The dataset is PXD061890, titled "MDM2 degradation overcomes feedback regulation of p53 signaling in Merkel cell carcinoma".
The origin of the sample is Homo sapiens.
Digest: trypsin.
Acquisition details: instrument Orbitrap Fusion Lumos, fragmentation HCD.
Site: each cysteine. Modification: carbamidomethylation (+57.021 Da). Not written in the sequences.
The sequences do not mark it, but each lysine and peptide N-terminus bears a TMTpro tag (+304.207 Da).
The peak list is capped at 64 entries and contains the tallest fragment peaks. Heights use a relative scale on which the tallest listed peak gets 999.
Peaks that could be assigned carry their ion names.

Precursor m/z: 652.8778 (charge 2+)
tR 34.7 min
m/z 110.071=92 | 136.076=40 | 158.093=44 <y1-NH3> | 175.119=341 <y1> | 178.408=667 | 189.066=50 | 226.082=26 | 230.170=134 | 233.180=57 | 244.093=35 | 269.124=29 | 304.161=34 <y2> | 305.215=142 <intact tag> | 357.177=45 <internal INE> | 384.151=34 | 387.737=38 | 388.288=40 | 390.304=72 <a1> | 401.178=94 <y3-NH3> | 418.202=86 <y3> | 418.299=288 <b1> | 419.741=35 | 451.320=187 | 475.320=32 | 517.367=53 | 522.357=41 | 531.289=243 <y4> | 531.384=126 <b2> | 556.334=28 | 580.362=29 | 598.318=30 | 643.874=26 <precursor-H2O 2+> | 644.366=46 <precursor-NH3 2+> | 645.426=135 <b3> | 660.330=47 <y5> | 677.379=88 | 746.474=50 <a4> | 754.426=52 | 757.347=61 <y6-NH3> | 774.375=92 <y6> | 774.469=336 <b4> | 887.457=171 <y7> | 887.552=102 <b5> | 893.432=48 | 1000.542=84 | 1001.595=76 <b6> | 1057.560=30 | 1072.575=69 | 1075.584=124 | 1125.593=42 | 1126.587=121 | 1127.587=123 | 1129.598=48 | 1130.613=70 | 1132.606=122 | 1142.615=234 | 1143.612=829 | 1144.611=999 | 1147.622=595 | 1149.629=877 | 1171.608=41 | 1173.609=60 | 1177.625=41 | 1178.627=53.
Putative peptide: LINELNER
Posterior probability: 99%
PTMs: only the fixed ones
Molecular formula: C50[13C]7H98N14[15N]2O18
Precursor mass error: -0.8 ppm
Share of listed intensity explained: 29%
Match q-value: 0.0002
Protein match: RNA-binding motif protein, X-linked 2 (RBMX2, Q9Y388)
Position in protein: 9-16
Protein's organism: Homo sapiens
Measured neutral mass: 1303.741 Da